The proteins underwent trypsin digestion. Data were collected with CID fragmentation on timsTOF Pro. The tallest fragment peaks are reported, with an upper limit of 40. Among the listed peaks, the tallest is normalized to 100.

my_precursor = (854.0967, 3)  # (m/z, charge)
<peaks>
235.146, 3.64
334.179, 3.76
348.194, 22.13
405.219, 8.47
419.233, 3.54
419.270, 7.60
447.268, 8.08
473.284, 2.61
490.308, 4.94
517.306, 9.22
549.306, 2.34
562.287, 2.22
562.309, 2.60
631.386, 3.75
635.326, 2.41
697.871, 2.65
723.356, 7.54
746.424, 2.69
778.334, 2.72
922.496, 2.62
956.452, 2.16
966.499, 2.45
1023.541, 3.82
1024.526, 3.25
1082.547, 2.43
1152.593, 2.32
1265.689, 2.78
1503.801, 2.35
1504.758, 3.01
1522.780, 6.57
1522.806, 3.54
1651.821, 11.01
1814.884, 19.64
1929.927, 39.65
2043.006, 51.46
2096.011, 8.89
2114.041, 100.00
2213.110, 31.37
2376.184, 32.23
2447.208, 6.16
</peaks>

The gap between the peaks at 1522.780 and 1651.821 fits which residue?
Difference 129.041, in line with glutamate (E) (residue mass 129.043).

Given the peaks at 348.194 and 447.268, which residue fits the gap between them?
Observed 99.074, residue mass 99.068, matched to valine (V).

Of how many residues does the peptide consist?
Its length is 23 residues.

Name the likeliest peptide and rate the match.
1. LAYVALDYEQELETAKSSSSVEK: 99%

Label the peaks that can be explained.
internal AYV at 334.179, b3 at 348.194, internal AYVA at 405.219, a4 at 419.270, b4 at 447.268, y5 at 549.306, b6 at 631.386, y13++ at 697.871, y7 at 723.356, b7 at 746.424, y9 at 922.496, y17-H2O++ at 956.452, y10 at 1023.541, y11 at 1152.593, y12 at 1265.689, y14-H2O at 1504.758, y14 at 1522.780, y15 at 1651.821, y16 at 1814.884, y17 at 1929.927, y18 at 2043.006, y19-H2O at 2096.011, y19 at 2114.041, y20 at 2213.110, y21 at 2376.184, y22 at 2447.208

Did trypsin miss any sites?
Uncut after K16; total 1.

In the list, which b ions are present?
b3, b4, b6 and b7.

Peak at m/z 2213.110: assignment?
The annotation at m/z 2213.110 is y20, which stands for the last 20 residues (VALDYEQELETAKSSSSVEK), charge 1+.

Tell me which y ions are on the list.
y5, y7, y9, y10, y11, y12, y13, y14, y15, y16, y17, y18, y19, y20, y21 and y22.